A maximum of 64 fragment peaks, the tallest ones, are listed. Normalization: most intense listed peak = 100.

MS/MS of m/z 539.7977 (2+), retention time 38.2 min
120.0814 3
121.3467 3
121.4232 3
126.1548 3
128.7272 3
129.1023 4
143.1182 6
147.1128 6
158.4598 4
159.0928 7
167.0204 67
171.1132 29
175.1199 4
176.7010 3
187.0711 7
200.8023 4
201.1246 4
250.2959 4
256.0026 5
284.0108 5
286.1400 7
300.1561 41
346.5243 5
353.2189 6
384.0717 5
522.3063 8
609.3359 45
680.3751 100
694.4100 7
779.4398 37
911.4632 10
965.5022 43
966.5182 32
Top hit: LGQ[Deamidated]VASSLFR, 0.99
Mods: deamidation on Q3 | Formula: C48H79N13O15 | Monoisotopic mass: 1077.5819 Da | Explained intensity: 64% | Cleavages seen: 7 of 9 | From protein: RNA-binding protein 34 (RBM34, P42696) | Protein's organism: Homo sapiens | Measured neutral mass: 1077.581 Da | Stretches of unproven order: S7-F9
Peak annotations: 120.0814 -> Imm-F, 143.1182 -> a2, 171.1132 -> b2, 175.1199 -> y1, 187.0711 -> int(GQ[Deamidated]), 201.1246 -> int(SL), 286.1400 -> int(GQ[Deamidated]V), 300.1561 -> b3, 522.3063 -> y4, 609.3359 -> y5, 680.3751 -> y6, 779.4398 -> y7, 965.5022 -> y9

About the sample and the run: Sampled organism(s): Homo sapiens. Digested with trypsin. Acquired with HCD fragmentation.